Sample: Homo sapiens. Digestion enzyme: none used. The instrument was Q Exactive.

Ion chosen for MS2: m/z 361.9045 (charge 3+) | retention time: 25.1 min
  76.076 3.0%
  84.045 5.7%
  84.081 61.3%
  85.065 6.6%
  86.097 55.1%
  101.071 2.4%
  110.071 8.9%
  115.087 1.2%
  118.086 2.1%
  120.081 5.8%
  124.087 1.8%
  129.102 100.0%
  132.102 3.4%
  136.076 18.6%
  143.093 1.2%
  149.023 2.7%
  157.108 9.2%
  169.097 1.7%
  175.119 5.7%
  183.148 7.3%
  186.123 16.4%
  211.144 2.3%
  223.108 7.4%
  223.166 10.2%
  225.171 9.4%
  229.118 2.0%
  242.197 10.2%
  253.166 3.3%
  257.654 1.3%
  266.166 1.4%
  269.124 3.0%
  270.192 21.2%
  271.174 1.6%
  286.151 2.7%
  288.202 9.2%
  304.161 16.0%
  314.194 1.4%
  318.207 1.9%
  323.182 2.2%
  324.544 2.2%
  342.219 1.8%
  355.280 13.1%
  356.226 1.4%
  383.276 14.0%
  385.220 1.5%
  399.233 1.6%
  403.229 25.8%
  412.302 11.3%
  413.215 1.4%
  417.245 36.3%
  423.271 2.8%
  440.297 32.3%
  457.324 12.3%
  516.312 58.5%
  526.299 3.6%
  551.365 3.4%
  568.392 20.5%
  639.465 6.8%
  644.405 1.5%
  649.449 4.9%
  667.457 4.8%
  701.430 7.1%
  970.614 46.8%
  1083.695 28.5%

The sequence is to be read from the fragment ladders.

From precursor m/z 361.9045 and charge 3+, the neutral mass comes to 1082.692 Da.

y series, C-terminal residue first, counted from water plus a proton (19.018):
y1 132.102: +113.084 = L/I
y2 288.202: +156.100 = R
y3 417.245: +129.043 = E
y4 516.312: +99.067 = V
y5 644.405: +128.093 = K
y6 701.430: +57.025 = G
Gap between the last y ion and the whole peptide (MH+): 382.27 = a stretch that the mass alone does not identify

Start at 1.007 (a proton) and follow the b series from the N-terminus:
b2 270.192: +269.185 = a gap that fits L/I + R (order open)
b3 383.276: +113.084 = L/I
b4 440.297: +57.021 = G
b5 568.392: +128.095 = K
b6 667.457: +99.065 = V
Beyond the last b ion, up to the whole peptide (MH+, less water): 398.23 = a stretch that the mass alone does not identify

Partial sequence: [gap 269.185]LGKVERL. L = Leu or Ile.

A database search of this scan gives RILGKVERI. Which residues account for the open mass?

269.185 = RI (calculated 269.185)
Calculated mass 1082.692 Da; observed 1082.692 Da.

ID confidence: 99%
Identified fragments:
m/z 84.045: imm(E-H2O)
m/z 84.081: imm(K-NH3)
m/z 86.097: imm(L/I)
m/z 132.102: y1
m/z 186.123: int. GK
m/z 229.118: int. VE
m/z 242.197: a2
m/z 253.166: b2-NH3
m/z 270.192: b2
m/z 271.174: y2-NH3
m/z 286.151: int. ER
m/z 288.202: y2
m/z 314.194: y5-NH3^2
m/z 355.280: a3
m/z 356.226: precursor-NH3^3
m/z 383.276: b3
m/z 385.220: int. VER
m/z 399.233: y3-H2O
m/z 412.302: a4
m/z 417.245: y3
m/z 423.271: b4-NH3
m/z 440.297: b4
m/z 516.312: y4
m/z 551.365: b5-NH3
m/z 568.392: b5
m/z 639.465: a6
m/z 644.405: y5
m/z 649.449: b6-H2O
m/z 667.457: b6
m/z 701.430: y6
m/z 1083.695: precursor